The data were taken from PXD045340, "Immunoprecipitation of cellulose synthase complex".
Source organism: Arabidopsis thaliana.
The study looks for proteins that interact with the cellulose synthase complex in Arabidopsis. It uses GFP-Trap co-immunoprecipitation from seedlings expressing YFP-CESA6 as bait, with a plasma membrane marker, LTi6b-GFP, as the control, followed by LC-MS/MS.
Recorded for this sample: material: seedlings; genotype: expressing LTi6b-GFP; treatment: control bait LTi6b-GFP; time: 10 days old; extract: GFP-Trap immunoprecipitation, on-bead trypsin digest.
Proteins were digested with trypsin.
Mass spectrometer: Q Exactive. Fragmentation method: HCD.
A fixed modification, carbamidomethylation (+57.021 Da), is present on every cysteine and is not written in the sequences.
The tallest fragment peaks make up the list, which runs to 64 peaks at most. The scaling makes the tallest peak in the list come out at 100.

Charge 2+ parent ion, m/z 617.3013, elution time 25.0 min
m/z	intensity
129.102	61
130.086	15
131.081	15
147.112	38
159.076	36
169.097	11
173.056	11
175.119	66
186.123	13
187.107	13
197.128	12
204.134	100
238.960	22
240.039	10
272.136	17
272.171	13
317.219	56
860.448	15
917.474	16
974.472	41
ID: ASTGGDDDVVIGK
How sure: 99%
Elemental formula: C50H84N14O22
Monoisotopic mass: 1232.5885 Da
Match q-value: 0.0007
Neutral mass: 1232.588 Da
Fragment annotation: 147.11 y_1+; 204.13 y_2+; 317.22 y_3+; 860.45 y_8+; 917.47 y_9+; 974.47 y_10+; 159.08 b_2+; 129.10 y_1-H2O+; 130.09 y_1-NH3+; 186.12 y_2-H2O+; 187.11 y_2-NH3+; 131.08 a_2+; 173.06 internal GD